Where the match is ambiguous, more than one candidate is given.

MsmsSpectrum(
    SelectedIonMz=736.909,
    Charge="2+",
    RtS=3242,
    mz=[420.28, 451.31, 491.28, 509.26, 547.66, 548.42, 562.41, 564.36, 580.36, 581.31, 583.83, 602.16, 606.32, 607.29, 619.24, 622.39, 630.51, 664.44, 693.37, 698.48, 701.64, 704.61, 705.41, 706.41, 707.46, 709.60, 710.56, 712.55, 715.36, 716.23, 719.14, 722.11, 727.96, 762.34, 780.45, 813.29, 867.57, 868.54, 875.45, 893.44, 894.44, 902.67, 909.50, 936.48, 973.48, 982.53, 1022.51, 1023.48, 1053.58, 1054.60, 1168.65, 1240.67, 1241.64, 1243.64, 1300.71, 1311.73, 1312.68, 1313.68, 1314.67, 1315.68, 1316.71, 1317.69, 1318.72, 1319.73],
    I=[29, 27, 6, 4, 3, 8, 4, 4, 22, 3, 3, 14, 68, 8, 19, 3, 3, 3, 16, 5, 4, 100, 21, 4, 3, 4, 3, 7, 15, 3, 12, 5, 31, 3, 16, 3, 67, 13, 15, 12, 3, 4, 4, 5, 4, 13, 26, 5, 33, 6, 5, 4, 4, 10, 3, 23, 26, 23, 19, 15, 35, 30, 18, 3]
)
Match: (+304.21)-DADSSIEK(+304.21)
Confidence in the match: firm, 99%
Alternatives: none in contention
Modifications: a TMTpro tag on the N-terminus and a TMTpro tag on K8
Molecular formula: C50[13C]14H107N11[15N]4O23
Theoretical neutral mass: 1471.8015 Da
Backbone bonds with an ion: 6 of 7
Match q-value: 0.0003
Source protein: Protachykinin-1 (Tac1, P06767)
Location: 72-79
Order taken from the database: S5-I6
Explained peaks: 420.28 b(1), 451.31 y(1), 491.28 b(2), 562.41 y(2)-H2O, 580.36 y(2), 581.31 y(2) 13C, 606.32 b(3), 607.29 b(3) 13C, 693.37 b(4) or y(3), 727.96 precursor-H2O++, 762.34 b(5)-H2O, 780.45 y(4), 867.57 y(5), 868.54 y(5) 13C, 875.45 b(6)-H2O, 893.44 b(6), 894.44 b(6) 13C, 982.53 y(6), 1022.51 b(7), 1023.48 b(7) 13C, 1053.58 y(7), 1054.60 y(7) 13C

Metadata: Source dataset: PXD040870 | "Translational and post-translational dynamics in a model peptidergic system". Taxon: Rattus norvegicus. Sample details: strain: Sprague Dawley; material: supraoptic nucleus (neuronal cell bodies); group: treatments mixed within TMT plex: control and 48 h water deprivation; fraction: 12. The digest was prepared with trypsin. The instrument was Orbitrap Fusion Lumos, and the fragmentation method was CID. Expect fragment mass errors of up to 0.5 m/z.